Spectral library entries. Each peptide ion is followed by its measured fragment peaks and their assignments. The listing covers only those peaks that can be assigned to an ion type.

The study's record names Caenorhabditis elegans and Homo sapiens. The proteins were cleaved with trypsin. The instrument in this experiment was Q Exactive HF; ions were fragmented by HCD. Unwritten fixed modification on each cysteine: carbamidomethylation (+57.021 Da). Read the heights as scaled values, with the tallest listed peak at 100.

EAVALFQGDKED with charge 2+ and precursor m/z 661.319
101.071 37 imm Q
102.055 40 a1
120.081 65 imm F
173.092 47 a2
183.077 26 b2-H2O
201.087 100 b2
242.150 44 AVA internal
282.145 58 b3-H2O
300.156 30 b3
353.183 44 b4-H2O
391.184 19 y3
563.231 34 y5
674.260 25 y6-NH3
838.357 35 y7
951.443 21 y8
1022.471 24 y9
Chance of being right: 99%

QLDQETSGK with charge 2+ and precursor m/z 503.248
84.045 31 imm E-H2O
84.081 55 imm K-NH3
86.097 55 imm L/I
88.040 30 imm D
101.071 48 a1
102.055 26 imm E
129.103 100 y1-H2O
130.087 42 y1-NH3
147.113 96 y1
186.123 17 y2-H2O
187.108 62 y2-NH3
203.102 34 ET-CO internal
204.135 55 y2
214.155 44 a2
224.139 20 b2-H2O
225.123 31 b2-NH3
231.098 18 ET internal
244.093 52 DQ internal
291.166 58 y3
339.167 21 b3-H2O
392.214 46 y4
494.242 61 prec-H2O^2
521.255 29 y5
632.290 28 y6-NH3
764.343 31 y7
Chance of being right: 99%

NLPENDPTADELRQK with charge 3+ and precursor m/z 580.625
129.102 49 y1-H2O
130.087 20 y1-NH3
147.113 36 y1
200.139 100 a2
228.134 17 b2
341.145 12 PEN internal
456.173 42 PEND internal
504.916 11 y13^3
529.286 28 y9^2
544.354 8 y4
673.405 13 y5
756.869 20 y13^2
788.427 11 y6
859.462 10 y7
1057.565 45 y9
Chance of being right: 99%

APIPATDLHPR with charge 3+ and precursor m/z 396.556
86.097 100 imm L/I
110.072 17 imm H
141.102 79 a2
169.097 87 b2
175.119 20 y1
183.149 47 PI-CO internal
211.144 12 PI internal
261.662 5 y4^2
272.172 31 y2
369.698 6 y6^2
385.171 12 PATD internal
405.219 7 y7^2
409.231 11 y3
444.738 10 y8-H2O^2
453.743 32 y8^2
522.315 20 y4
637.343 10 y5
738.390 28 y6
809.429 24 y7
Chance of being right: 99%

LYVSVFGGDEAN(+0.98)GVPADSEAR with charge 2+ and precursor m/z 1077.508
175.119 31 y1
187.107 13 VS internal
246.157 23 y2
249.160 56 a2
268.166 16 VPA internal
272.123 18 N(+0.98)GV internal
277.155 78 b2
334.176 8 SVF internal
376.224 19 b3
377.145 10 FGGD internal
445.247 44 b4-H2O
462.230 53 y4
463.252 16 b4
544.314 12 b5-H2O
577.254 9 y5
728.326 10 y7-NH3
745.348 100 y7
844.410 9 y8
901.438 99 y9
1016.467 34 y10
1087.505 22 y11
1216.544 22 y12
1388.593 23 y14
1445.616 51 y15
1592.689 52 y16
1691.742 8 y17
Chance of being right: 99%